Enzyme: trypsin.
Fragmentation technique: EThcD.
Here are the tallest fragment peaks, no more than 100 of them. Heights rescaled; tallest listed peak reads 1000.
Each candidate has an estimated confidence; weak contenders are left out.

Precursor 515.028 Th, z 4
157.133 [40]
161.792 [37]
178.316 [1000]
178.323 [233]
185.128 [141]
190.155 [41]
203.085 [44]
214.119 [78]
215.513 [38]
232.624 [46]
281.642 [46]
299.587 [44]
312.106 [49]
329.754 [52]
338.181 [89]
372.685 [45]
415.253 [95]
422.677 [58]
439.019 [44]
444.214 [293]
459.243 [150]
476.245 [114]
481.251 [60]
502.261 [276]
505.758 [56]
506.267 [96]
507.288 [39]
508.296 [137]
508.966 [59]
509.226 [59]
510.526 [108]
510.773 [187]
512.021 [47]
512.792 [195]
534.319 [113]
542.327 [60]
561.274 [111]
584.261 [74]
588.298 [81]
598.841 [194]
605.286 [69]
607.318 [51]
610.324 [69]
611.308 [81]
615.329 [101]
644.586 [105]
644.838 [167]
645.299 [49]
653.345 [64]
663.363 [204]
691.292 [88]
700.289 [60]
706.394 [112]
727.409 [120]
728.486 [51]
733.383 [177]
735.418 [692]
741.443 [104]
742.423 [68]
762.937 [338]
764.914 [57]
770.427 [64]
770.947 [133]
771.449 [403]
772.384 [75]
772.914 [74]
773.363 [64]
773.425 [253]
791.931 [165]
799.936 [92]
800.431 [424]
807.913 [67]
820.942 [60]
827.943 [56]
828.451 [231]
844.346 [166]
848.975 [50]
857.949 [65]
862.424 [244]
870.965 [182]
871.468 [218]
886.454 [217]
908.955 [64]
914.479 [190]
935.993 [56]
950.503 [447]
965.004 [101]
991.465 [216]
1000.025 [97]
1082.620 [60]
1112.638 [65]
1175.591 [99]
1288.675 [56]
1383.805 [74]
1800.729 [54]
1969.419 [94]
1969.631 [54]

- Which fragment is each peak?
  y10++ at 542.327 | y13++ at 735.418 | y14++ at 799.936 | y15++ at 828.451 | y17+++ at 615.329 | y18+++ at 653.345 | z4 at 459.243 | z7 at 770.427 | z10++ at 534.319 | z11++ at 598.841 | z12++ at 663.363 | z13++ at 727.409 | z16++ at 870.965 | z17++ at 914.479 | b2 at 214.119 | c5 at 476.245 | c6 at 605.286 | c7 at 733.383 | c8 at 862.424 | c9 at 991.465 | c11 at 1175.591 | c11++ at 588.298 | c12 at 1288.675 | c12++ at 644.838 | c15++ at 800.431 | c16++ at 857.949 | c17++ at 886.454 | c18++ at 950.503 | p-H2O++++ at 510.526 | p-NH3++++ at 510.773 | int LA-CO at 157.133 | int LA at 185.128 | z16++ M+1 at 871.468

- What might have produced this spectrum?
  VNSTGEKEELALLPTDGKR
Probability: 99%

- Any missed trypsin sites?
  Uncut after K7 and K18; total 2.

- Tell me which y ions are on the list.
  y10, y13, y14, y15, y17 and y18.

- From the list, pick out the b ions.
  b2.